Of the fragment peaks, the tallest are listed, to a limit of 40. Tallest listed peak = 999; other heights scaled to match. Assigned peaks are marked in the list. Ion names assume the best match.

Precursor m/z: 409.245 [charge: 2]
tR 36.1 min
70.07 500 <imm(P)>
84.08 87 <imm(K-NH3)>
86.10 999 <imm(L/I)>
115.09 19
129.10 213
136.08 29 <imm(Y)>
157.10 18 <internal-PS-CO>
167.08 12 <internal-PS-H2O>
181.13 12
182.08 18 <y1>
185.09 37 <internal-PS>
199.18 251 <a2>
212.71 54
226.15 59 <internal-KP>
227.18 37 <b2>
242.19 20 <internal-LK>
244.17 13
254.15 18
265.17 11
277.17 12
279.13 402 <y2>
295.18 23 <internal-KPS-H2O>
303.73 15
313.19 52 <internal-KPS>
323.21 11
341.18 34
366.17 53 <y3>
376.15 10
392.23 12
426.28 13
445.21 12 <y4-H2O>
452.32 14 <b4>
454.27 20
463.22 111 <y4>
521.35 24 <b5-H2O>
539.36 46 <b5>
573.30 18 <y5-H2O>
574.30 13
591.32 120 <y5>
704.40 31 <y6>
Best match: LLKPSPY
Estimated confidence: very high
Runners-up: none found
Explained intensity: 86%
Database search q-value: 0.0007
From protein: Threonine dehydrogenase or Mannitol dehydrogenase (Mdh) (FTRO_0013510, A0A3F3GZ18)
Protein positions: 157-163
Taxon: Fructobacillus tropaeoli
Neutral mass: 816.475 Da

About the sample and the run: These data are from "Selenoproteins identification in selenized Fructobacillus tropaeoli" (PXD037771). Derived from Fructobacillus tropaeoli. Recorded for this sample: strain: CRL 2034; material: cell-free extract; medium: MRSf; time: 24 h growth; extract: size-exclusion chromatography selenium peak fraction, trypsin digest. Digestion was done with trypsin. Which instrument and fragmentation? Q Exactive HF and HCD.